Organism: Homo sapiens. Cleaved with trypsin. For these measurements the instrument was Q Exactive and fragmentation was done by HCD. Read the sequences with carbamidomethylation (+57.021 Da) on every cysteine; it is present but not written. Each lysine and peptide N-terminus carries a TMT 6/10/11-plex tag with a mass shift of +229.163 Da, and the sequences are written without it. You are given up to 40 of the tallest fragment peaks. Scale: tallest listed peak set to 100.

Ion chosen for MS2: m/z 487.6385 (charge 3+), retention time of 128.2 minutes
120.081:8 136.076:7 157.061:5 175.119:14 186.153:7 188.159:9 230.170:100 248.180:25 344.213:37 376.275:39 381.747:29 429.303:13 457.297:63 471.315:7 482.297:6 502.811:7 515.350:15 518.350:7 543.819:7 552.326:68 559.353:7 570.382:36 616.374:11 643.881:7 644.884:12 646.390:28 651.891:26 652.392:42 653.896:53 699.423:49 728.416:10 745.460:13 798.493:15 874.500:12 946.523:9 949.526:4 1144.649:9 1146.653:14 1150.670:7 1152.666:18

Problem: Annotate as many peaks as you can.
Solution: {"230.170": "intact tag", "457.297": "b2", "699.423": "b4", "376.275": "y1", "344.213": "b1", "570.382": "b3", "381.747": "y4++", "646.390": "y3-NH3", "515.350": "y2-NH3", "798.493": "b5", "429.303": "a2", "745.460": "y4-NH3", "874.500": "y5-NH3", "559.353": "y7++", "502.811": "y6++"}

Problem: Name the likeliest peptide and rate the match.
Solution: NLIEVMRK
P(correct): 99%
Close rivals: none found